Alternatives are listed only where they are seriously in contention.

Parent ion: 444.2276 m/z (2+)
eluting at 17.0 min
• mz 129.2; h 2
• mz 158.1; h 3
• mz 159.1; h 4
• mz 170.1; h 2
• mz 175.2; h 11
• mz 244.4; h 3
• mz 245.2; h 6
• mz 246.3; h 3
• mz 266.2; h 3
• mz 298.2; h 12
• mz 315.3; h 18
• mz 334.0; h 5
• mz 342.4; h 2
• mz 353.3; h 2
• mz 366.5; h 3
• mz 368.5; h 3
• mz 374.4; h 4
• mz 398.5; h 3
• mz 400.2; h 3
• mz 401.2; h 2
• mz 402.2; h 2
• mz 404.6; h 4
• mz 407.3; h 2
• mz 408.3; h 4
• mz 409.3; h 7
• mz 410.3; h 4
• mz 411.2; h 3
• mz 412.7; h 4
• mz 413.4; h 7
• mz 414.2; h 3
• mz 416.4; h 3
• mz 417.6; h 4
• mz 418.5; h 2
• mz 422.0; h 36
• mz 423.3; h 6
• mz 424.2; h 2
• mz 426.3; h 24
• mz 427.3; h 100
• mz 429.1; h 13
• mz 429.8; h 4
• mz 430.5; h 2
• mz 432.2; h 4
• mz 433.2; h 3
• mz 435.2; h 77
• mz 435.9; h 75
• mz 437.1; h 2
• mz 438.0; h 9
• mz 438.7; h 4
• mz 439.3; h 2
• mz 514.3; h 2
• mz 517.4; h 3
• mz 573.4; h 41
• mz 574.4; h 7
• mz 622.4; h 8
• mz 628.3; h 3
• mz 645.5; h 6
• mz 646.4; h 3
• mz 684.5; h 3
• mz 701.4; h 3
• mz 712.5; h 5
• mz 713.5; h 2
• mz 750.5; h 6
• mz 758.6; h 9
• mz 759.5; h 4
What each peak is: 158.1 (y1-NH3), 175.2 (y1), 298.2 (b2-NH3), 315.3 (b2), 374.4 (y3), 426.3 (b3-NH3), 435.2 (precursor-H2O²⁺), 514.3 (b4), 573.4 (y5), 574.4 (y5 isotope), 701.4 (y6)
Peptide call: WQQAQAR, good, 85%
Mods: none; Calculated monoisotopic mass: 886.4409 Da; Share of listed intensity explained: 33%; Backbone bonds with an ion: 4 of 6; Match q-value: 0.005; Protein: MKIAA4127 protein (Bltp3a, Q570Z6); Position in protein: 806-812; Measured neutral mass: 886.441 Da; Stretches of unproven order: Q3-A4, Q5-A6

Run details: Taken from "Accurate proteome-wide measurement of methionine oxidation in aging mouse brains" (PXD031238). Organism: Mus musculus. Experimental condition: strain: C57BL/6; material: brain cortex. Digestion enzyme: trypsin. Instrument = Orbitrap Fusion Lumos; fragmentation = CID. MS2 resolution: low (0.5 m/z tolerance).